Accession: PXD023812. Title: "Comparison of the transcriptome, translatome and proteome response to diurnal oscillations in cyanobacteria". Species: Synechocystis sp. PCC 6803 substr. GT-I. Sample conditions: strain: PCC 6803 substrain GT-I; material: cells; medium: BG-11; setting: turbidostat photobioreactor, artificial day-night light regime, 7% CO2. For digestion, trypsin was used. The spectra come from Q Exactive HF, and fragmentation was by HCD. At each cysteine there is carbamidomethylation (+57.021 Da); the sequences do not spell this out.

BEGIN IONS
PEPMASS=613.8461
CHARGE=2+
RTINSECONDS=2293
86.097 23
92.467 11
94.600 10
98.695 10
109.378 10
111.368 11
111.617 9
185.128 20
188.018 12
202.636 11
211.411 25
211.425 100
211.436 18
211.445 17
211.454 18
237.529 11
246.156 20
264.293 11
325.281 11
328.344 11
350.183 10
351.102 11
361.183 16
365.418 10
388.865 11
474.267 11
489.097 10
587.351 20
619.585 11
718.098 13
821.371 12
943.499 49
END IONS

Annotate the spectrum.
86.097 imm(L/I)
185.128 b2+
246.156 y2+
361.183 y3+
474.267 y4+
587.351 y5+
943.499 y8+

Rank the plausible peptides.
* LAVNNQLLDAR	0.99

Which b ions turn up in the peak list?
b2.

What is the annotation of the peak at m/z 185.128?
mz=185.128; ion=b2+; description=the first 2 residues (LA), charge 1+

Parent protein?
Probable septum site-determining protein MinC (minC, Q55901), residues 67 to 77.